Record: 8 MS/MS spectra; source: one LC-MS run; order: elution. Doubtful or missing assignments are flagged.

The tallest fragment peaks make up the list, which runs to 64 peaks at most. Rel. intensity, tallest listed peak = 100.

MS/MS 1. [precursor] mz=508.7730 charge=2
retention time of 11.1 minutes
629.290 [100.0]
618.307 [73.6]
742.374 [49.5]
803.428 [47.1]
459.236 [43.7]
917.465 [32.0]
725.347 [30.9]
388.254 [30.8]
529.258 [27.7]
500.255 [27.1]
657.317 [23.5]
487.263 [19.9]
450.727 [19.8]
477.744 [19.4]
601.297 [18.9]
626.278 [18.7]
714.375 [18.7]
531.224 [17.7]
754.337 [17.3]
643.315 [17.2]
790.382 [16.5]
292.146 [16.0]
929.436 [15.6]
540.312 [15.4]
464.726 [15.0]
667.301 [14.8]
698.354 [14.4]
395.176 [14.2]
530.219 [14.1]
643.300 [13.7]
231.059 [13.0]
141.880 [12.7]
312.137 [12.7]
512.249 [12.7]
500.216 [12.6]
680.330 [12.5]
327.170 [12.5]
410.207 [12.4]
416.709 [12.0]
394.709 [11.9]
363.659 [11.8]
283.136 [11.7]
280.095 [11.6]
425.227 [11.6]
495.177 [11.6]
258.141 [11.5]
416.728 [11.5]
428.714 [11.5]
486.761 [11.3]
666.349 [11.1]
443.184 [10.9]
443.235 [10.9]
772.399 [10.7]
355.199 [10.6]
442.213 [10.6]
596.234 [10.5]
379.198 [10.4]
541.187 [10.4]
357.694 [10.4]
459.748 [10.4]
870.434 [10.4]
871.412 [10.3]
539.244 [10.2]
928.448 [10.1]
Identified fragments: 388.254 -> y3+ | 618.307 -> y5+ | 803.428 -> y6+ | 917.465 -> y7+ | 459.236 -> y7++ | 629.290 -> b5+ | 742.374 -> b6+ | 870.434 -> b7+ | 258.141 -> y2-NH3+ | 450.727 -> y7-NH3++ | 725.347 -> b6-NH3+ | 601.297 -> a5+ | 714.375 -> a6+ | 500.255 -> p-NH3++ | 231.059 -> int DD | 529.258 -> int K[+57.0215]DDI | 530.219 -> int NK[+57.0215]DD
Suggested sequence: VNK[+57.0215]DDIQK
Reliability: 60%
Also possible: VNKD[+57.0215]DIQK (10%); VNKDD[+57.0215]IQK (10%); anything else (20%)
The site of the modification is ambiguous.

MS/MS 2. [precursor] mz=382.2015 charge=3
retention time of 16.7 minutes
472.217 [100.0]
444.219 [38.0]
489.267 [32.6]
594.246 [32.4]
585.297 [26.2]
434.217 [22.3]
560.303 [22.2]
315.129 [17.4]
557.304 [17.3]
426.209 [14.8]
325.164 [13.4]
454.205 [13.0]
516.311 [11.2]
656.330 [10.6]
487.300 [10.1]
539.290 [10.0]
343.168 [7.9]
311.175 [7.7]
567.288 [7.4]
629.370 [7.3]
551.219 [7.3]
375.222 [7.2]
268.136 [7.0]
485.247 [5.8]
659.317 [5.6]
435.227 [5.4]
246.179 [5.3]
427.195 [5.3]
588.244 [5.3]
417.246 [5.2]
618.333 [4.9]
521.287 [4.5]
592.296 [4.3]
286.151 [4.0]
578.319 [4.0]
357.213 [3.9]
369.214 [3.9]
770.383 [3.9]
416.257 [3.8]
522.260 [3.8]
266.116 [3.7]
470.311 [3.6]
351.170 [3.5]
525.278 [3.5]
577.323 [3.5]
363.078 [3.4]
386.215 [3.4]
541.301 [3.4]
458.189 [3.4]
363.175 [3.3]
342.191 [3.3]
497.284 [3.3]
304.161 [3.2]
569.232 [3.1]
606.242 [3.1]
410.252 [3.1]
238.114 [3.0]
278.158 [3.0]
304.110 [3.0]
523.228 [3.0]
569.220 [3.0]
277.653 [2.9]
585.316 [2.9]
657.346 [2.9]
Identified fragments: 246.179 -> y2+ | 375.222 -> y3+ | 489.267 -> y4+ | 560.303 -> y5+ | 286.151 -> b2+ | 343.168 -> b3+ | 472.217 -> b4+ | 585.297 -> b5+ | 656.330 -> b6+ | 770.383 -> b7+ | 357.213 -> y3-H2O+ | 268.136 -> b2-H2O+ | 325.164 -> b3-H2O+ | 454.205 -> b4-H2O+ | 567.288 -> b5-H2O+ | 444.219 -> a4+ | 557.304 -> a5+ | 315.129 -> int ANE
Suggested sequence: ERGELANEVK
Reliability: 99%
Modifications: none; Calculated monoisotopic mass: 1143.5884 Da; Bonds covered: 7 of 9

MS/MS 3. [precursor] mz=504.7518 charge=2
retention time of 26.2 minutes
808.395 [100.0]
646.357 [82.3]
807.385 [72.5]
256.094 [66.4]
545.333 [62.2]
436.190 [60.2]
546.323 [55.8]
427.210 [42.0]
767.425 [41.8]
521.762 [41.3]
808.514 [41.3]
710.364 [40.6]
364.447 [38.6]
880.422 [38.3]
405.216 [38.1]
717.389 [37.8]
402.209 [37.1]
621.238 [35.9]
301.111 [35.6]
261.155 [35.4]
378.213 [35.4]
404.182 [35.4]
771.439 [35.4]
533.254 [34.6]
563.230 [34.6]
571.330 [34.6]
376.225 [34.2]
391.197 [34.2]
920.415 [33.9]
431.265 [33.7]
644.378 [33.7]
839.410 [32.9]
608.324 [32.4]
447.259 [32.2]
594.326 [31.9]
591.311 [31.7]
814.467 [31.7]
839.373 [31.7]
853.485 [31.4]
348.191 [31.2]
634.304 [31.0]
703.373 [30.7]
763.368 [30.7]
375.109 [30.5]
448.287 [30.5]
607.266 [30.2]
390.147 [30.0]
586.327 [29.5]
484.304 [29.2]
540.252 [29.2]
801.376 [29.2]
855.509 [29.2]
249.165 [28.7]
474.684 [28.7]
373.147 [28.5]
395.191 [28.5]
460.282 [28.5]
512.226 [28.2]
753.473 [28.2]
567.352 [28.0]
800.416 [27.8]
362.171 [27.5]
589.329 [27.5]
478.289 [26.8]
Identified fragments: 545.333 -> y5+ | 301.111 -> b3+
Suggested sequence: [+57.0215]-ADGYVLEGK
Reliability: 25%
Also possible: anything else (75%)

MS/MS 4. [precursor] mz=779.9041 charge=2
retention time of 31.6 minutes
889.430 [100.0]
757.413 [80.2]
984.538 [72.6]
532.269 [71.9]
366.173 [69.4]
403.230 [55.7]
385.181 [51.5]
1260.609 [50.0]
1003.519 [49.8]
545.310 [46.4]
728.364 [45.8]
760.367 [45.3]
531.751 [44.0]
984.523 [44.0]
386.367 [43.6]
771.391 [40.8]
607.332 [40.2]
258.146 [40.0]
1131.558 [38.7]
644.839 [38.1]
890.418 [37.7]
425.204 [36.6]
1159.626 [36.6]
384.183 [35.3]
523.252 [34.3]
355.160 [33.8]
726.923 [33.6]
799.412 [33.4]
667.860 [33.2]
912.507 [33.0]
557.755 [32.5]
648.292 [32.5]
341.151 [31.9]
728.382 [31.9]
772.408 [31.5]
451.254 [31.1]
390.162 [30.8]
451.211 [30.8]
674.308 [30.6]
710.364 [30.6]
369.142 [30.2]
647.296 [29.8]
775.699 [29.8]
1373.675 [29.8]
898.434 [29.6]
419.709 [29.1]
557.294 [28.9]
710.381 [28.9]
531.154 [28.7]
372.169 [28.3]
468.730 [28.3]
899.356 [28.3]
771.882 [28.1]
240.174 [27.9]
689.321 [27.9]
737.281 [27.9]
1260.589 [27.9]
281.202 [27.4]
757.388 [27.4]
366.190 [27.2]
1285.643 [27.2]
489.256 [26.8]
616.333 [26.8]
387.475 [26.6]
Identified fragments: 403.230 -> y3+ | 532.269 -> y4+ | 647.296 -> y5+ | 889.430 -> y7+ | 1131.558 -> y9+ | 1260.589 -> y10+ | 1373.675 -> y11+ | 557.294 -> b4+ | 799.412 -> b6+ | 912.507 -> b7+ | 258.146 -> y2-NH3+ | 281.202 -> b2-H2O+ | 771.391 -> p-NH3++
Suggested sequence: [+57.0215]-KLEELELDEQQK
Reliability: 75%
Also possible: K[+57.0215]LEELELDEQQK (15%)
The site of the modification is ambiguous.

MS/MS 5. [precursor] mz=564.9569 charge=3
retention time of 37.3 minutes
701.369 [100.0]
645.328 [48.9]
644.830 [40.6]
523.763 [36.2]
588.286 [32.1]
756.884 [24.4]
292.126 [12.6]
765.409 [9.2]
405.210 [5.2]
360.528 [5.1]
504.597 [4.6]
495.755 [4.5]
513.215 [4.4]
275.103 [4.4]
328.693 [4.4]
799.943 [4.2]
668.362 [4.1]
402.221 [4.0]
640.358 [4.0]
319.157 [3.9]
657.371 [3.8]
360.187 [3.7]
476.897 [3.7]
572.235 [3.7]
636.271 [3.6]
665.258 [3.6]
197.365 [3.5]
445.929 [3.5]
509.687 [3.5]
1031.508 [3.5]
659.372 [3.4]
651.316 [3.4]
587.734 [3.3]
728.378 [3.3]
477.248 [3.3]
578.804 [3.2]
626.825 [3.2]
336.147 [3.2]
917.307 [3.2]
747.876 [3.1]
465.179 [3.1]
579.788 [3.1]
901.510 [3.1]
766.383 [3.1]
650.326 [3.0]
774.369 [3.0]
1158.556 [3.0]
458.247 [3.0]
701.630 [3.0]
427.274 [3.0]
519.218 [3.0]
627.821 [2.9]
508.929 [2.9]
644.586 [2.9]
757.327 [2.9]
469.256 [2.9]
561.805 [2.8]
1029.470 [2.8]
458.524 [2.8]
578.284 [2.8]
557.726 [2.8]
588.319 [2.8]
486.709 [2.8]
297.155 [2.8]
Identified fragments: 402.221 -> y6++ | 523.763 -> y9++ | 588.286 -> y10++ | 644.830 -> y11++ | 701.369 -> y12++ | 765.409 -> y13++ | 292.126 -> b2+ | 405.210 -> b3+ | 427.274 -> y3-NH3+ | 657.371 -> y5-NH3+ | 328.693 -> y5-H2O++ | 1158.556 -> y10-NH3+ | 756.884 -> y13-NH3++ | 275.103 -> b2-NH3+ | 645.328 -> y11++ 13C
Suggested sequence: YQLLEGGEEETLRR
Reliability: 90%
Modifications: none; Calculated monoisotopic mass: 1691.8479 Da; Bonds covered: 6 of 13

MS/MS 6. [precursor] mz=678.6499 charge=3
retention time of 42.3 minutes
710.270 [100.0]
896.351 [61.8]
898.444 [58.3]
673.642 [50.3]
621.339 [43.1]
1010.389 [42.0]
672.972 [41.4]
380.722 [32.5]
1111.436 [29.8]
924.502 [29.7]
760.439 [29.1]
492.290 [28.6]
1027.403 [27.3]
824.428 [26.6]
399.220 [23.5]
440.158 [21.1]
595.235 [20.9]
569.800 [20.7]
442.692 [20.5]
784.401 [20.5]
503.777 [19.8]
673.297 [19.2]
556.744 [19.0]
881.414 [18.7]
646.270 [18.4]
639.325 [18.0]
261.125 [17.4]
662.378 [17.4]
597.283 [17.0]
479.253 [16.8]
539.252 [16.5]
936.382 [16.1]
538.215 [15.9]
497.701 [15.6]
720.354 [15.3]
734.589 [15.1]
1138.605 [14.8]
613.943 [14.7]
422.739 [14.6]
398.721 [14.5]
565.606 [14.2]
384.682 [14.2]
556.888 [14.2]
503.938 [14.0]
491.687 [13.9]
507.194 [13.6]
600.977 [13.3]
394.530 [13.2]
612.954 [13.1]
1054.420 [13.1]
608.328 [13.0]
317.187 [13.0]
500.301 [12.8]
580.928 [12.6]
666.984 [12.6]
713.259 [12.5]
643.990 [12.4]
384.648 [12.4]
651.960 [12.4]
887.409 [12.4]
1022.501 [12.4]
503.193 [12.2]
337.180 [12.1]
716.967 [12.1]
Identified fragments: 595.235 -> y4+ | 710.270 -> y5+ | 896.351 -> y6+ | 1010.389 -> y7+ | 1111.436 -> y8+ | 887.409 -> y14++ | 261.125 -> b2+ | 1138.605 -> b10+ | 569.800 -> b10++ | 720.354 -> b12++ | 646.270 -> y5-CH4SO+ | 440.158 -> y6-NH3++ | 503.777 -> b9-H2O++ | 672.972 -> p-NH3+++
Suggested sequence: YPIEHGIITNWDDM[+15.9949]E[+57.0215]K
Reliability: 15%
Also possible: YPIEHGIITNWDD[+57.0215]M[+15.9949]EK (15%); YPIEHGIITNWD[+57.0215]DM[+15.9949]EK (10%); anything else (60%)
The site of the modification is ambiguous.

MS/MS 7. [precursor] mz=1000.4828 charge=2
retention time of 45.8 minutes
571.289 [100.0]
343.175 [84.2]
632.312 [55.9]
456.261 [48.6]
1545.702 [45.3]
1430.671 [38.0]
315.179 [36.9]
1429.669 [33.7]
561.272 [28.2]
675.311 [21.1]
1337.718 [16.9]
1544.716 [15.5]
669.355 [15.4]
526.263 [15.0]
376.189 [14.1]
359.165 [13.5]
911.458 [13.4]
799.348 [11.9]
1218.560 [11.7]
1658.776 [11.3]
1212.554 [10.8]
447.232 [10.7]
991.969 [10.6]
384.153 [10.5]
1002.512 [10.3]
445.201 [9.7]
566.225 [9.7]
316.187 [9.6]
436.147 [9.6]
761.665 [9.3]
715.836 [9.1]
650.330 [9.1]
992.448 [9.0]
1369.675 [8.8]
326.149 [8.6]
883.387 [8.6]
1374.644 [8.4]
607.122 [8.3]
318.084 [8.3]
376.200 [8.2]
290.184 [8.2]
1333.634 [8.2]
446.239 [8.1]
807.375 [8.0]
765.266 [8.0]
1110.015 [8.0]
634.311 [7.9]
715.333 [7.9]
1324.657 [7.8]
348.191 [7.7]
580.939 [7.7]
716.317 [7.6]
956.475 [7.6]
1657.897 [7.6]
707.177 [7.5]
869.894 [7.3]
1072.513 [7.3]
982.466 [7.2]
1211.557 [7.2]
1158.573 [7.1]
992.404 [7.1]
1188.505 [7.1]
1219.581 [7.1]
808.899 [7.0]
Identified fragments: 376.189 -> y3+ | 447.232 -> y4+ | 561.272 -> y5+ | 632.312 -> y6+ | 1218.560 -> y11+ | 1429.669 -> y13+ | 715.333 -> y13++ | 1544.716 -> y14+ | 343.175 -> b2+ | 456.261 -> b3+ | 571.289 -> b4+ | 359.165 -> y3-NH3+ | 1072.513 -> y10-NH3+ | 650.330 -> b5-H2O+ | 315.179 -> a2+ | 991.969 -> p-NH3++ | 715.836 -> y13++ 13C | 1430.671 -> y13+ 13C
Suggested sequence: [+57.0215]-VWLDPNETNEIANANSR
Reliability: 75%
Also possible: anything else (25%)

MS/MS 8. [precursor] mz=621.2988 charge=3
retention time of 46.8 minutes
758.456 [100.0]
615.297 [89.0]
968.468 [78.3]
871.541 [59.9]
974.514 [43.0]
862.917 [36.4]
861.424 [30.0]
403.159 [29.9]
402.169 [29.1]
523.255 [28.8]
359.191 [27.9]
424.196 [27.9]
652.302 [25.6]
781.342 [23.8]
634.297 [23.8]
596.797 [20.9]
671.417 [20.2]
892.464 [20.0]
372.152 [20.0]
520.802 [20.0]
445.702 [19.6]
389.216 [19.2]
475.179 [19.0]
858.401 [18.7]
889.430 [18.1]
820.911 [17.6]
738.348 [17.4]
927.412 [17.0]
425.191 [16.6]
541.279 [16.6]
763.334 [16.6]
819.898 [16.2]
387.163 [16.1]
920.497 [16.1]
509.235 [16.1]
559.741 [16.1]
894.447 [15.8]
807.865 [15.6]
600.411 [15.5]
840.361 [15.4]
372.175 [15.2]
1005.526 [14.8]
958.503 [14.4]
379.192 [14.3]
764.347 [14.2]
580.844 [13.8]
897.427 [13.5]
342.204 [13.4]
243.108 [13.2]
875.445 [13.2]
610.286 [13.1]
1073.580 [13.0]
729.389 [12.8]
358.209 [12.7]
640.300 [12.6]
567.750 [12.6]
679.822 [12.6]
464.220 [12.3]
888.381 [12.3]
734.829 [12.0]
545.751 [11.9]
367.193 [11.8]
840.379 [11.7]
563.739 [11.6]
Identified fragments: 897.427 -> y7+ | 968.468 -> y8+ | 541.279 -> y9++ | 862.917 -> y15++ | 424.196 -> b4+ | 523.255 -> b5+ | 652.302 -> b6+ | 781.342 -> b7+ | 894.447 -> b8+ | 807.865 -> b14++ | 858.401 -> b15++ | 358.209 -> y3-H2O+ | 359.191 -> y3-NH3+ | 509.235 -> y4-H2O+ | 596.797 -> y10-H2O++ | 634.297 -> b6-H2O+ | 763.334 -> b7-H2O+ | 734.829 -> b13-H2O++ | 615.297 -> p-H2O+++ | 372.175 -> int EEL
Suggested sequence: HSQAVEELAEQLEQTK and a sodium ion in place of a proton (+21.982 Da), position not fixed by the fragments
Reliability: 90%

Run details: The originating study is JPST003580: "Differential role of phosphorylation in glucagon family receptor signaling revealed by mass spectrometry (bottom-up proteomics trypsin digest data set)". The sample was obtained from Homo sapiens. Sample details: strain: FreeStyle 293-F; material: cells; treatment: glucagon (1-29); dose: 1 µM; time: 10 min. Peptides were generated by digestion with trypsin.